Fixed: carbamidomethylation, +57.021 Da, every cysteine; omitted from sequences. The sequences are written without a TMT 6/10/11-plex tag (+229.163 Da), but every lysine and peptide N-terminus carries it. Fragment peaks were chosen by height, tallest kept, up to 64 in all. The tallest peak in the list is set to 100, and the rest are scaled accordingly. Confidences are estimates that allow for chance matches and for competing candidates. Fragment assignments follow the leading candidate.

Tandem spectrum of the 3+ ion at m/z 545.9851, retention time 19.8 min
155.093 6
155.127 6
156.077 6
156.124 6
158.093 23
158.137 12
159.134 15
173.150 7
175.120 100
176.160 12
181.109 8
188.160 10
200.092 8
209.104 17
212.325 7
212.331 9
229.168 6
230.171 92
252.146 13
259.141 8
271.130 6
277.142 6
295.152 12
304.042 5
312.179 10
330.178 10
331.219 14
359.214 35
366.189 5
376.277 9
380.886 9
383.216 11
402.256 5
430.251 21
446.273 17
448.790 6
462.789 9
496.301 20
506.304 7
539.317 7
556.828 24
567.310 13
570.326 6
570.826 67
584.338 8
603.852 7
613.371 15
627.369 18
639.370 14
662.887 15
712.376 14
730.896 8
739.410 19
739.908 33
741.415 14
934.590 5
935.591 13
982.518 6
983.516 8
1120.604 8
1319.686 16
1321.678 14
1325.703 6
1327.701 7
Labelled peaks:
y1 +R: 175.12
y2 +H: 312.18
y3 +A: 383.22
y4 +I: 496.30
y6 +SE: 712.38
y8^2 +HK: 603.85
y9^2 +A: 639.37
b1 +E: 359.21
b2 +A: 430.25
b3 +H: 567.31
b4^2 +K: 462.79
b5^2 +S: 506.30
b6^2 +E: 570.83
b7^2 +I: 627.37
b8^2 +A: 662.89
y1-NH3: 158.09
y2-NH3: 295.15
y3-NH3: 366.19
a1: 331.22
a2: 402.26
a3: 539.32
int AH-CO: 181.11
int AH: 209.10
tag ion: 230.17
Leading candidate: EAHKSEIAHR
Match confidence: very high, 99%
Also possible: none
Modified residues: only the fixed ones
Theoretical neutral mass: 1634.9258 Da
Matched intensity: 57%
Bonds covered: 9 of 9
Taxon: Mus musculus

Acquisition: Sampled organism(s): Mus musculus. The proteins had been digested by trypsin. The peptides were measured on Q Exactive HF.